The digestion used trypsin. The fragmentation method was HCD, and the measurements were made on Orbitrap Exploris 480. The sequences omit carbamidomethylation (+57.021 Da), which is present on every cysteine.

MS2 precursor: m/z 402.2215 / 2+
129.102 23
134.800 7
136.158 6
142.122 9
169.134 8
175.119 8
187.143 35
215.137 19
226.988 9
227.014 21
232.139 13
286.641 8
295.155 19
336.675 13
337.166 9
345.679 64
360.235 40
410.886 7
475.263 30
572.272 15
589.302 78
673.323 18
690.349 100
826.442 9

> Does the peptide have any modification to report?
No modifications to list.

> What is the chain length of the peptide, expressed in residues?
Residues: 7.

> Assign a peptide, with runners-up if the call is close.
ITNDKGR
Probability: 99%
Close rivals: none in contention

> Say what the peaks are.
y1 at 175.119, a2 at 187.143, b2 at 215.137, y2 at 232.139, y5-NH3++ at 286.641, y5++ at 295.155, y6-H2O++ at 336.675, y6-NH3++ at 337.166, y6++ at 345.679, y3 at 360.235, y4 at 475.263, y5-NH3 at 572.272, y5 at 589.302, y6-NH3 at 673.323, y6 at 690.349

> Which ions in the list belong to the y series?
y1, y2, y3, y4, y5 and y6.

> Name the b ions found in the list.
b2.

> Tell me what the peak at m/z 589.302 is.
Assignment for m/z 589.302: y5, i.e. the last 5 residues (NDKGR), charge 1+.

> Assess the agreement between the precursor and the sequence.
The deviation from the calculated m/z of 402.2221 is -1.6 ppm.